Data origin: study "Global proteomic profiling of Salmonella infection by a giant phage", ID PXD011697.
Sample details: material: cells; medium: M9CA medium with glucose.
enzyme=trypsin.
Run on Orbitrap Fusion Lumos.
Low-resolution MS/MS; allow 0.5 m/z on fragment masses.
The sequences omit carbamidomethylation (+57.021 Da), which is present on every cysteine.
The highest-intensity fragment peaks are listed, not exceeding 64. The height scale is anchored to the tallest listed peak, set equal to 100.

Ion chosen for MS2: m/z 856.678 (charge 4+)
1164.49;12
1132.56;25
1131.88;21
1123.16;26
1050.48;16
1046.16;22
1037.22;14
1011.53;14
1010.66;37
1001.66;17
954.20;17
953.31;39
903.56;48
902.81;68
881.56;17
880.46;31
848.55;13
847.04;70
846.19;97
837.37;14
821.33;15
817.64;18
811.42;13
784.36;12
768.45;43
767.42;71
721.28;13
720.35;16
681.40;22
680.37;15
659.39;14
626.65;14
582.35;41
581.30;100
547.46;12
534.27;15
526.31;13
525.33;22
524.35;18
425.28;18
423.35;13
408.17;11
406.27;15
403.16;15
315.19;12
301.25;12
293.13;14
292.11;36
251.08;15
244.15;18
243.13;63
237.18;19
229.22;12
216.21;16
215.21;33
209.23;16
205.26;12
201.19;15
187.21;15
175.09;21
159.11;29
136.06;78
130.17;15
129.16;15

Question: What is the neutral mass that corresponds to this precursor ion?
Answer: Neutral mass = 4 × (m/z − 1.00728) = 3422.683 Da.

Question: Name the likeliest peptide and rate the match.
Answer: LEYQWTNNIGDANTIGTRPDNGLLSVGVSYR
Confidence: very high, 99%
Next best: none in contention

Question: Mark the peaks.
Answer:
- Imm-Y, 136.06
- Imm-W, 159.11
- y1, 175.09
- a2, 215.21
- b2, 243.13
- b3, 406.27
- y3-NH3, 408.17
- y3, 425.28
- y4, 524.35
- b4, 534.27
- y5, 581.30
- y5 isotope, 582.35
- y6, 680.37
- b5, 720.35
- y7, 767.42
- y7 isotope, 768.45
- y15(2+), 817.64
- b6, 821.33
- y16(2+), 846.19
- y8, 880.46
- y8 isotope, 881.56
- y17(2+), 902.81
- y18(2+), 953.31
- y10, 1050.48
- y22(2+), 1131.88
- y11, 1164.49

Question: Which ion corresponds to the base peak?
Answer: The signal at m/z 581.30 is annotated y5: the last 5 residues (GVSYR), charge 1+.

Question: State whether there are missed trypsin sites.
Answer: No missed sites.

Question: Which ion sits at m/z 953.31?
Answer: Ion y18(2+) is the peak at m/z 953.31: the last 18 residues (TIGTRPDNGLLSVGVSYR), charge 2+.